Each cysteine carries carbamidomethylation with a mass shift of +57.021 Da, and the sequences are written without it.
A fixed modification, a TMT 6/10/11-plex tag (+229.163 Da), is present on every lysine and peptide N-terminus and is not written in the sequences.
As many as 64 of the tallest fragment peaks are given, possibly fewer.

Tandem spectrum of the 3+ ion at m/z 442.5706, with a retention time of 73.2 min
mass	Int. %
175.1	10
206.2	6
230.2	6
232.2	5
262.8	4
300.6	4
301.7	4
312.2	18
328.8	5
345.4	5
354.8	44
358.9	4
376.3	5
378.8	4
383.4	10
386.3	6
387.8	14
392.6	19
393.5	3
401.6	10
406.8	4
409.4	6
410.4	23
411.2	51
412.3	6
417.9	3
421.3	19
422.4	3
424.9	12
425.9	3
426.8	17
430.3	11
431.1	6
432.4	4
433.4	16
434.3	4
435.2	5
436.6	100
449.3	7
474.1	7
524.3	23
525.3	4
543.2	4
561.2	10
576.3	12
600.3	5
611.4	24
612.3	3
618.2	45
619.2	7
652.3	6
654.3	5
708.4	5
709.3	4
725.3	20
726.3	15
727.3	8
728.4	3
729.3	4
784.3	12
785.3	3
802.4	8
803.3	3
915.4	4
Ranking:
1) DESGPSIVHR 99%
Modifications: only the fixed ones | Monoisotopic mass: 1324.6938 Da | Precursor mass error: -2.9 ppm | Cleavages seen: 8 of 9 | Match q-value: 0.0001 | Neutral mass: 1324.690 Da | Residues whose order the peaks leave open: D1-E2
Peak assignments: 436.6 -> precursor-H2O+++, 411.2 -> y3, 618.2 -> b4, 354.8 -> y6++, 611.4 -> y5, 524.3 -> y4, 392.6 -> b6-H2O++, 312.2 -> y2, 426.8 -> y8++, 784.3 -> b6-H2O, 576.3 -> b9++, 383.4 -> y7++, 561.2 -> b3, 401.6 -> b6++, 175.1 -> y1, 802.4 -> b6, 619.2 -> b4 isotope, 474.1 -> b2, 412.3 -> y3 isotope, 600.3 -> b4-H2O, 708.4 -> y6, 915.4 -> b7, 525.3 -> y4 isotope, 543.2 -> b3-H2O, 612.3 -> y5 isotope, 785.3 -> b6-H2O isotope, 803.3 -> b6 isotope

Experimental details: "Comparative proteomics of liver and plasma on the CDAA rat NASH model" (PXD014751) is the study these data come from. Sample source (organism): Rattus norvegicus. Sample conditions: strain: Han Wistar (RjHan:WI); time: 12 weeks on diet; diet: CDAA and CSAA animals mixed in one TMT plex. The protease used was trypsin. Spectra were acquired by CID fragmentation; the instrument was Orbitrap Fusion Lumos. MS2 resolution: low (0.5 m/z tolerance).